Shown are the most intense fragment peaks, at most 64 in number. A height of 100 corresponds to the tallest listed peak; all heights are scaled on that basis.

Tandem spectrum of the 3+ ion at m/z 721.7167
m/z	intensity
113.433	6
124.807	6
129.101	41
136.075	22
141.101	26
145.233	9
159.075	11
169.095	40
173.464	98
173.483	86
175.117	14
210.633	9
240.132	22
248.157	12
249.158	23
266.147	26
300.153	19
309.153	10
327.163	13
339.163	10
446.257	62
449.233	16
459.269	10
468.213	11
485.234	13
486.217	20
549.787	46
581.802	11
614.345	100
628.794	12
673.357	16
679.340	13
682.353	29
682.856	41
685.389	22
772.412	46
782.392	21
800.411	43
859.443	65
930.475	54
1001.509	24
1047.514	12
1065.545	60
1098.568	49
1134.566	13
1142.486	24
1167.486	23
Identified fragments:
- 129.101: y1-H2O
- 159.075: AS internal
- 169.095: b2-H2O
- 240.132: APA internal
- 248.157: y2
- 266.147: PPA internal
- 300.153: PTT internal
- 327.163: PAAS internal
- 446.257: y4
- 449.233: b9 2+
- 485.234: PAASSA internal
- 486.217: PTASE internal
- 549.787: y12 2+
- 581.802: b12 2+
- 614.345: y6
- 673.357: y15-H2O 2+
- 682.353: y15 2+
- 682.856: y15 2+ isotope
- 772.412: y8
- 782.392: b8-H2O
- 800.411: b8
- 859.443: y9
- 930.475: y10
- 1001.509: y11
- 1065.545: b11
- 1098.568: y12
Suggested sequence: VSKPTASEPPAPAASSAPAPTTK
Confidence: 0.99
Theoretical neutral mass: 2162.1219 Da | Neutral mass: 2162.128 Da | Order not shown by the fragments: V1-E8, P10-A11, S16-A17, P18-A19, P20-T21, T22-K23

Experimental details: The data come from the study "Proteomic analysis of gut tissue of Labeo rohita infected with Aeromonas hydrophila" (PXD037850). In terms of species, the sample is from Labeo rohita. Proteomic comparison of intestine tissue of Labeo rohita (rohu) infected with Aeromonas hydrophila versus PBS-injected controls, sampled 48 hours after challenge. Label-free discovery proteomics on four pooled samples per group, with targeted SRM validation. Sample details: material: intestine tissue; treatment: vehicle (PBS injection); time: 48 hours post infection. Digest: trypsin. Spectra from Orbitrap Fusion, fragmentation method HCD.